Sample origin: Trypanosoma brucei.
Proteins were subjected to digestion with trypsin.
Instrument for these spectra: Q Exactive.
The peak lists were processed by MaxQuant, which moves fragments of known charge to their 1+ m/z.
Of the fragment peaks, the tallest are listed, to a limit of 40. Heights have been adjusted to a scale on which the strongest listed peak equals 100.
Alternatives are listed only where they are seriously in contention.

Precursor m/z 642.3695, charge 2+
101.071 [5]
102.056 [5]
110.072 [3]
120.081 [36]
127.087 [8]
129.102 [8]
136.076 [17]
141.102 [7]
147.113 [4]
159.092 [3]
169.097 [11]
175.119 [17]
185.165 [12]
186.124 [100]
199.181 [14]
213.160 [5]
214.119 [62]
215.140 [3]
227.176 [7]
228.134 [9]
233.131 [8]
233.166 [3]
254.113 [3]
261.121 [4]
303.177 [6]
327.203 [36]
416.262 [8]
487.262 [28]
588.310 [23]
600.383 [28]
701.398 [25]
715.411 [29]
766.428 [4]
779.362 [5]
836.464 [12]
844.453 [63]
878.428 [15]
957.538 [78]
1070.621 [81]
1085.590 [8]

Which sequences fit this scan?
- NVLLEDALLQR (99%)

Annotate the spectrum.
imm Q = 101.07, imm E = 102.06, y1 = 175.12, VL-CO internal = 185.17, a2 = 186.12, LL-CO internal = 199.18, VL internal = 213.16, b2 = 214.12, LL internal = 227.18, y2 = 303.18, b3 = 327.20, y3 = 416.26, y5 = 600.38, y6 = 715.41, y7 = 844.45, y8 = 957.54, y9 = 1070.62

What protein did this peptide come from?
Retrotransposon hot spot (RHS) protein, putative (3B10.210, Q584M6), residues 69 to 79.

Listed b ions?
b2 and b3.

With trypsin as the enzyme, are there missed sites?
The peptide contains none.

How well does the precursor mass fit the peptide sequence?
The computed m/z is 642.3695; the error is therefore 0.0 ppm.